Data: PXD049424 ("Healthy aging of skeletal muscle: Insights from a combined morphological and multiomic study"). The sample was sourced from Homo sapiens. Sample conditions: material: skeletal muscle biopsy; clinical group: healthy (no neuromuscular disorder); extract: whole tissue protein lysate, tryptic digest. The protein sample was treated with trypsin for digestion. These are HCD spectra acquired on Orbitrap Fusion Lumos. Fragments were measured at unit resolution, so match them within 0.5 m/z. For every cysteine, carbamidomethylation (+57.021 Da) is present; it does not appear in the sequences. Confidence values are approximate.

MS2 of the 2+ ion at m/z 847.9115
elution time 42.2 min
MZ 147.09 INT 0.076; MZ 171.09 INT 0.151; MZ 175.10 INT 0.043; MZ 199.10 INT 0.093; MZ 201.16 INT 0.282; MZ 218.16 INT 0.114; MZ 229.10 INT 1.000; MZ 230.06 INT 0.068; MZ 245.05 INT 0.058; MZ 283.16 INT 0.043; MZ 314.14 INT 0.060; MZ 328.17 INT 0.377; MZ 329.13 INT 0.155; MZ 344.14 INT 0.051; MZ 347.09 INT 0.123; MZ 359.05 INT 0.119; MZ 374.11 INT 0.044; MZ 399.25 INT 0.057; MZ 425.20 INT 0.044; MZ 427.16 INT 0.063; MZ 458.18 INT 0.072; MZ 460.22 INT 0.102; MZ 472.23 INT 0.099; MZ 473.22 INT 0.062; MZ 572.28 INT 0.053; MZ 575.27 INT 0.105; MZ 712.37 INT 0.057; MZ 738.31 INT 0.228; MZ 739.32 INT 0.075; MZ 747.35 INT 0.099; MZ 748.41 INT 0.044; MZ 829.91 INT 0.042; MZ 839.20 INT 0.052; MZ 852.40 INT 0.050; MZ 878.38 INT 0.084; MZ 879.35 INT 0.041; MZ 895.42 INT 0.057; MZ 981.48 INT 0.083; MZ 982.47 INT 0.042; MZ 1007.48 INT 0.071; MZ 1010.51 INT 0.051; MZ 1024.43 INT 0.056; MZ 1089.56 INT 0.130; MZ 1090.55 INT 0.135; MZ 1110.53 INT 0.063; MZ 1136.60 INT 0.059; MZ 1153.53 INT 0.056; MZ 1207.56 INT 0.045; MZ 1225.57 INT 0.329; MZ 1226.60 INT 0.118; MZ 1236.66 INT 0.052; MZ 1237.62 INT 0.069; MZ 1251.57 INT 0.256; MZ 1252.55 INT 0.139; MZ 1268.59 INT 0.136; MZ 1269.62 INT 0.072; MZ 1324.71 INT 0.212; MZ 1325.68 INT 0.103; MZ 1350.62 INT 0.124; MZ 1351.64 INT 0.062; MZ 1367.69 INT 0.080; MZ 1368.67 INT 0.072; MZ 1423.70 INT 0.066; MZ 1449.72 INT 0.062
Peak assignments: 147.09 = y1 +K | 218.16 = y2 +A | 347.09 = y3 +E | 460.22 = y4 +I | 575.27 = y5 +D | 738.31 = y6 +Y | 895.42 = y7 +R(cit) | 1024.43 = y8 +E | 1153.53 = y9 +E | 1268.59 = y10 +D | 1367.69 = y11 +V | 229.10 = b2 +VE | 328.17 = b3 +V | 427.16 = b4 +V | 878.38 = y7-NH3 | 1007.48 = y8-NH3 | 1251.57 = y10-NH3 | 1350.62 = y11-NH3 | 399.25 = a4 | 1207.56 = a10 | 201.16 = a2 or y2-NH3 | 739.32 = y6 isotope | 879.35 = y7-NH3 isotope | 1252.55 = y10-NH3 isotope | 1269.62 = y10 isotope | 1351.64 = y11-NH3 isotope | 1368.67 = y11 isotope
Suggested sequence: VEVVDEER(cit)YDIEAK
Estimated probability: 90%
Modifications: citrullination on R8
Elemental formula: C73H115N17O29
Bonds covered: 12 of 13
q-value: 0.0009
Source protein: Troponin I, slow skeletal muscle (TNNI1, P19237)
Location: 73-86
Observed mass: 1693.808 Da